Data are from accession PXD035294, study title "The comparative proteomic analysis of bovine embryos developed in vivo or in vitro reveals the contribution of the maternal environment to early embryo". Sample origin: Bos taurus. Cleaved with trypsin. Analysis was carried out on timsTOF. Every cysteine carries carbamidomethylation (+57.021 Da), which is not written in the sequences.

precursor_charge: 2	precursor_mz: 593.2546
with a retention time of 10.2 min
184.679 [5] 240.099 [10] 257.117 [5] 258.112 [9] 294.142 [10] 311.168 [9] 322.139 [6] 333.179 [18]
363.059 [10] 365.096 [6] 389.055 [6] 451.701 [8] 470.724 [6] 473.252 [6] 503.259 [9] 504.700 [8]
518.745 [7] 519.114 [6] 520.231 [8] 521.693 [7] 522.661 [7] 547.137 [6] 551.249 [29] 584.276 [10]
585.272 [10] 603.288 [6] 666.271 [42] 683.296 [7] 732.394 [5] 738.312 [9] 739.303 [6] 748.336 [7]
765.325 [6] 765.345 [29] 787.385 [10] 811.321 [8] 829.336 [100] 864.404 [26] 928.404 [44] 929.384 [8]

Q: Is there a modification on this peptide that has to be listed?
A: Yes, namely oxidation on M7.

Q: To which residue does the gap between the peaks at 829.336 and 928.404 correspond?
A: A gap of 99.068 fits valine (V), residue mass 99.068.

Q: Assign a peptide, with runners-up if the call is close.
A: EQVYDAM[Oxidation]GEK - 0.99

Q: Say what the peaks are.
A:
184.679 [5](unknown) 240.099 [10](b2-H2O) 257.117 [5](unknown) 258.112 [9](b2) 294.142 [10](unknown) 311.168 [9](unknown) 322.139 [6](unknown) 333.179 [18](y3)
363.059 [10](unknown) 365.096 [6](unknown) 389.055 [6](unknown) 451.701 [8](unknown) 470.724 [6](unknown) 473.252 [6](unknown) 503.259 [9](unknown) 504.700 [8](unknown)
518.745 [7](unknown) 519.114 [6](unknown) 520.231 [8](b4) 521.693 [7](unknown) 522.661 [7](unknown) 547.137 [6](unknown) 551.249 [29](y5) 584.276 [10](unknown)
585.272 [10](unknown) 603.288 [6](unknown) 666.271 [42](y6) 683.296 [7](unknown) 732.394 [5](unknown) 738.312 [9](unknown) 739.303 [6](unknown) 748.336 [7](unknown)
765.325 [6](unknown) 765.345 [29](unknown) 787.385 [10](unknown) 811.321 [8](y7-H2O) 829.336 [100](y7) 864.404 [26](y8-CH4SO) 928.404 [44](y8) 929.384 [8](unknown)

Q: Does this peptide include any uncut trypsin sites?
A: Count: 0.

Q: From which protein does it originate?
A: Nuclear autoantigenic sperm protein (NASP, Q2T9P4), residues 146 to 155.

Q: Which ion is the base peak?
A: At m/z 829.336: y7, corresponding to the last 7 residues (YDAMGEK), charge 1+.